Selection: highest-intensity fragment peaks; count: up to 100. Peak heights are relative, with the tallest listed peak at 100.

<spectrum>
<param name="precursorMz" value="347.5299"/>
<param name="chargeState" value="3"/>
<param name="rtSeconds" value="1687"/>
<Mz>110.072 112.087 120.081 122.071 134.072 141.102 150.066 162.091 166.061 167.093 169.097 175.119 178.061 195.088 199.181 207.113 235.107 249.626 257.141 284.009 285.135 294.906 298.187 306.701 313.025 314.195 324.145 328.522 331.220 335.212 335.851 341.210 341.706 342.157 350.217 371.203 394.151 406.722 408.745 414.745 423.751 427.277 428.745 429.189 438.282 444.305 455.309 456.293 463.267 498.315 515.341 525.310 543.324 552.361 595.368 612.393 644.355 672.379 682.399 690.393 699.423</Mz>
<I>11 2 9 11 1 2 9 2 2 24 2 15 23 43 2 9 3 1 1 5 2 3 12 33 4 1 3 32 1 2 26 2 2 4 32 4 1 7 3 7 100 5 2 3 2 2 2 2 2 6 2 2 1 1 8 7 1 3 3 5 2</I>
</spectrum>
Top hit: GHFSPALRR
ID confidence: 99%
Modified residues: none | Mass error: +0.3 ppm | Matched intensity: 75% | Bond coverage: 8 of 8 | Precursor neutral mass: 1039.568 Da
Labelled peaks: 423.75 y7 2+; 195.09 b2; 306.70 y5 2+; 350.22 y6 2+; 328.52 y8 3+; 167.09 a2; 175.12 y1; 298.19 y5-NH3 2+; 110.07 imm H; 120.08 imm F; 207.11 internal FS-CO; 595.37 y5-NH3; 612.39 y5; 414.75 y7-H2O 2+; 498.32 y4-NH3; 427.28 y3-NH3; 342.16 b3; 235.11 internal FS; 429.19 b4; 682.40 y6-NH3; 324.15 b3-H2O; 515.34 y4; 438.28 internal PALR; 112.09 imm R-NH3; 341.71 y6-NH3 2+; 341.21 y6-H2O 2+; 444.31 y3; 169.10 internal PA; 699.42 y6; 285.14 internal HF; 141.10 internal PA-CO; 257.14 internal HF-CO; 314.20 y2-NH3; 331.22 y2

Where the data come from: This sample is of Homo sapiens origin. The protease here was trypsin. Fragmentation was carried out by HCD.